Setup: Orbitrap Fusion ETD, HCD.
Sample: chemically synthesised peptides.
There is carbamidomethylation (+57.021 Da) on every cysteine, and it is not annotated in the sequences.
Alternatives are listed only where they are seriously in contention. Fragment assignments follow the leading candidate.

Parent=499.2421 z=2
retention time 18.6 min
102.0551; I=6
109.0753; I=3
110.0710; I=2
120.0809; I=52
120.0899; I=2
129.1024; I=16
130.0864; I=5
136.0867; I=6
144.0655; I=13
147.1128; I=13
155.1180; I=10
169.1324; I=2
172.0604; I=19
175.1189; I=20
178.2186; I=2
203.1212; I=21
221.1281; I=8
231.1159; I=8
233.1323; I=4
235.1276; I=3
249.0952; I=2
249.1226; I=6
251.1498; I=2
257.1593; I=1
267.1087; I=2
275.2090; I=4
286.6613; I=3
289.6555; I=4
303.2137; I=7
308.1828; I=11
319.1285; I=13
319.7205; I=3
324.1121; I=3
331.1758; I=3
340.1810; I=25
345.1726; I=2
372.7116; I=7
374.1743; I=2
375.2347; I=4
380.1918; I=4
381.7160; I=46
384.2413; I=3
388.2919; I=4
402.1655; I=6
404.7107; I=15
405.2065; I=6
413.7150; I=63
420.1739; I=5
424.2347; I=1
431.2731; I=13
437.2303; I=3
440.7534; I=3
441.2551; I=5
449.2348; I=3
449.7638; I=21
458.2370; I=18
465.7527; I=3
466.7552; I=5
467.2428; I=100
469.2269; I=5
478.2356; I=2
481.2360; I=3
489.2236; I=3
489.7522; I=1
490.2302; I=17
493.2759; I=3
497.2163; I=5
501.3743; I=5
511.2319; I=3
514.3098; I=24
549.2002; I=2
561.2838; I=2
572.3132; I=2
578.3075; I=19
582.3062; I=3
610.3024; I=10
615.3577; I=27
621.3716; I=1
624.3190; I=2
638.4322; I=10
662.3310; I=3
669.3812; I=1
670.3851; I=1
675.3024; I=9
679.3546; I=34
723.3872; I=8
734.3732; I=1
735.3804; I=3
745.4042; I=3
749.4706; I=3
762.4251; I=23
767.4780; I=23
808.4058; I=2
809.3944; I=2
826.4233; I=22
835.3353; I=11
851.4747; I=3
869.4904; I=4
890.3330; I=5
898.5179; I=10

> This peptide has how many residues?
Peptide length = 7 residues.

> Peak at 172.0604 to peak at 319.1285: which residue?
The match is phenylalanine (F): gap 147.0681, residue mass 147.0684.

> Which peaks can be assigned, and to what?
175.12 [y1 +R]; 303.21 [y2 +K]; 431.27 [y3 +Q]; 578.31 [y4 +M(+15.99)]; 289.66 [y4^2]; 679.35 [y5 +T]; 340.18 [y5^2]; 826.42 [y6 +F]; 413.72 [y6^2]; 172.06 [b1 +(+42.01)-E]; 319.13 [b2 +F]; 420.17 [b3 +T]; 514.31 [y4-CH4SO]; 561.28 [y4-NH3]; 615.36 [y5-CH4SO]; 662.33 [y5-NH3]; 308.18 [y5-CH4SO^2]; 331.18 [y5-H2O^2]; 762.43 [y6-CH4SO]; 808.41 [y6-H2O]; 809.39 [y6-NH3]; 381.72 [y6-CH4SO^2]; 404.71 [y6-H2O^2]; 405.21 [y6-NH3^2]; 402.17 [b3-H2O]; 549.20 [b4-H2O]; 144.07 [a1]; 467.24 [parent-CH4SO^2]; 102.06 [imm E]; 120.08 [imm F]

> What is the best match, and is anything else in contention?
(+42.01)-EFTM(+15.99)QKR 0.90

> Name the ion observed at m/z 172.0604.
Peak at m/z 172.0604, assigned b1: the first residue (E), charge 1+.

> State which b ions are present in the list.
b1, b2 and b3.

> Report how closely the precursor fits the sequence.
Theoretical m/z 499.2422; mass error -0.2 ppm.